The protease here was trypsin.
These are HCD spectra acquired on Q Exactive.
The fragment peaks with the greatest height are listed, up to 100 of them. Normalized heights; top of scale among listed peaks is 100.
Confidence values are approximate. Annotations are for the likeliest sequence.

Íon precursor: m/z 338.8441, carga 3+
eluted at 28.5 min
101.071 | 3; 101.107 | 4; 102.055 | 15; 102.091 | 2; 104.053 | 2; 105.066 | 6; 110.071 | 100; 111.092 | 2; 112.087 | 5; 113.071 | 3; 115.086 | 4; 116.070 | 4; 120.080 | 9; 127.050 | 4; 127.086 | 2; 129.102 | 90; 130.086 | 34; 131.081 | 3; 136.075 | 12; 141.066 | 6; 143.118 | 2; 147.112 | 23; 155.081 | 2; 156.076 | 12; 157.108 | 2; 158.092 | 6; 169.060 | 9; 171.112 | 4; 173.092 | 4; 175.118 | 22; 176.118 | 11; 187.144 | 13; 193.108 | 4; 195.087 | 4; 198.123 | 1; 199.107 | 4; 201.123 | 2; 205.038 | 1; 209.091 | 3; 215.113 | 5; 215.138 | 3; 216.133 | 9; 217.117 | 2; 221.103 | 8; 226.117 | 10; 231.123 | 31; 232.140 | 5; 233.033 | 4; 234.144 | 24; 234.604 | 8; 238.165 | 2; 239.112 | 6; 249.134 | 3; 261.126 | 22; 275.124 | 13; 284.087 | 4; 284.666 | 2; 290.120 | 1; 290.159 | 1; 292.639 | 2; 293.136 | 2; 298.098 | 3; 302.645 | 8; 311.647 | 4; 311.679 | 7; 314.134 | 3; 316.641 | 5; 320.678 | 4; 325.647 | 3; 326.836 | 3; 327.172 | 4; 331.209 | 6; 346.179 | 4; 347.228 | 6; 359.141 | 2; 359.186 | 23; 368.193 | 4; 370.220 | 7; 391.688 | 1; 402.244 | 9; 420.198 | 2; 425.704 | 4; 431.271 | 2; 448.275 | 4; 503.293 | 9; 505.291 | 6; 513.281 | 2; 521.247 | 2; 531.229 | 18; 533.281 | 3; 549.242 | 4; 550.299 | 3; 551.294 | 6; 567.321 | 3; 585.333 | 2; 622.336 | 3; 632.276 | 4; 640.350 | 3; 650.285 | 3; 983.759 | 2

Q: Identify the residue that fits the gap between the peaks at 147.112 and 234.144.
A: The gap is 87.032, which matches serine (S), residue mass 87.032.

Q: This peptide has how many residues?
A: The peptide has 9 residues.

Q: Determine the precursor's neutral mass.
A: The value is 1013.510 Da, the product of (m/z − 1.00728) and 3.

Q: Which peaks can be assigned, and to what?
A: 147.112 y1, 234.144 y2, 347.228 y3, 448.275 y4, 585.333 y5, 129.102 y1-H2O, 130.086 y1-NH3, 216.133 y2-H2O, 217.117 y2-NH3, 567.321 y5-H2O, 169.060 b2-H2O, 284.087 b3-H2O, 549.242 b5-H2O, 275.124 b5-H2O^2+, 650.285 b6-H2O, 325.647 b6-H2O^2+, 425.704 b8-H2O^2+, 102.055 a1, 101.107 imm(K), 110.071 imm(H)

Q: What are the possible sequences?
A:
1. EGDKHTLSK 0.99

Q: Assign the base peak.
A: Peak at m/z 110.071, assigned imm(H): the immonium ion of histidine.

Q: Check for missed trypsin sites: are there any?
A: 1 altogether: after K4.

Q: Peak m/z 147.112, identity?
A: What appears at m/z 147.112 is y1, namely the last residue (K), charge 1+.